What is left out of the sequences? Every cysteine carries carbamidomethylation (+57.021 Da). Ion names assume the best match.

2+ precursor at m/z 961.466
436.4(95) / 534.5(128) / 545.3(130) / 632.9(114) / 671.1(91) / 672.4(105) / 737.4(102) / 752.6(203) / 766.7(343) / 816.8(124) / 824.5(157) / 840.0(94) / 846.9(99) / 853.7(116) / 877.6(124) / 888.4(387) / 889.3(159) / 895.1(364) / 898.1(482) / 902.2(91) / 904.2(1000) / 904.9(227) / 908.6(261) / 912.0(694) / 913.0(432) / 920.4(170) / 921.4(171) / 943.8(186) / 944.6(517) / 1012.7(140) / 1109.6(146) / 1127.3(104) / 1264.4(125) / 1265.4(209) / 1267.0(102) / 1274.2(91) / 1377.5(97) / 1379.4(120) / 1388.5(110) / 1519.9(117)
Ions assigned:
- y5, 545.3
- y12, 1388.5
- y13²⁺ +D, 752.6
- y15²⁺ +FR, 904.2
- b5, 671.1
- b9, 1127.3
- b10 +H, 1264.4
- b10²⁺, 632.9
- b11 +I, 1377.5
- b13 +AA, 1519.9
- b14²⁺ +Q, 824.5
- b15²⁺ +Q, 888.4
- y15-H2O²⁺, 895.1
Proposed sequence: DFRDHAEQQHIAAQQK
Est. probability: 0.99
PTMs: none; Molecular formula: C81H124N28O27; Calculated monoisotopic mass: 1920.9191 Da; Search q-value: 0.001; Protein: SOSS complex subunit C (INIP, Q9NRY2); Neutral mass: 1920.917 Da; Order not shown by the fragments: F2-R3, A6-Q9

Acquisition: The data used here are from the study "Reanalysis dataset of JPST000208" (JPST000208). Species sampled: Homo sapiens. Experimental condition: material: cultured cells; health: colorectal cancer; mixed cell lines: SW480 (non-metastatic) and SW620 (metastatic). Protein cleavage by trypsin. The measurements were made on LTQ Orbitrap Velos. Fragment m/z values are accurate only to about 0.5.